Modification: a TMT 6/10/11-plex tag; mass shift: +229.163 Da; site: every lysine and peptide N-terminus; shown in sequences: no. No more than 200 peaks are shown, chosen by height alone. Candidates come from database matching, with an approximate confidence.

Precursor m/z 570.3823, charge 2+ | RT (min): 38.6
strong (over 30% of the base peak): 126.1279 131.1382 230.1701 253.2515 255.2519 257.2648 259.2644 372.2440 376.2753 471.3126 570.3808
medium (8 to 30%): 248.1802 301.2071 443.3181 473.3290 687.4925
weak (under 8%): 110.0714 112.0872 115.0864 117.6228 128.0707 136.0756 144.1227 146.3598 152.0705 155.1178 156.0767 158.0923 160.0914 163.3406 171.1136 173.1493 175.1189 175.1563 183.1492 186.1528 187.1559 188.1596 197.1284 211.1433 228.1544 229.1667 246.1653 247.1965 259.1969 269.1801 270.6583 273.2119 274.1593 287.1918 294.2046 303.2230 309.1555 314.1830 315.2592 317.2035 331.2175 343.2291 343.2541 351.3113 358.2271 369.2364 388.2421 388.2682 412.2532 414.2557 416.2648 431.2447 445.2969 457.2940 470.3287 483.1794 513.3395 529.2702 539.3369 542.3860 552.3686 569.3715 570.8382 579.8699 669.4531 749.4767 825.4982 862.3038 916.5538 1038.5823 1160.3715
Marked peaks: tag reporter = 126.13, tag reporter = 131.14, tag ion = 230.17, a1 = 273.21, b1 = 301.21, b2 = 372.24, y1 = 376.28, a3 = 443.32, b3 = 471.31, y2 = 473.33, b4-H2O = 552.37, precursor(2+) = 570.38, y4 = 669.45
Top candidate: AAVVPPK
Certainty: 0.85
Other possibilities: none
Modifications: only the fixed ones
Theoretical neutral mass: 1138.7480 Da
Mass error: +1.8 ppm
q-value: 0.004
Protein match: Uncharacterized protein (KIW84_040820, A0A9D5ANJ3)
Order not fixed by the main ion series: V4-P5

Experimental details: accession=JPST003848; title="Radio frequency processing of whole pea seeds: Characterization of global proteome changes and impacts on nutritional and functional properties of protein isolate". The material is from Lathyrus oleraceus subsp. oleraceus. Experimental condition: material: seed protein isolate. Protein cleavage by trypsin. The experiment used Q Exactive as its mass spectrometer.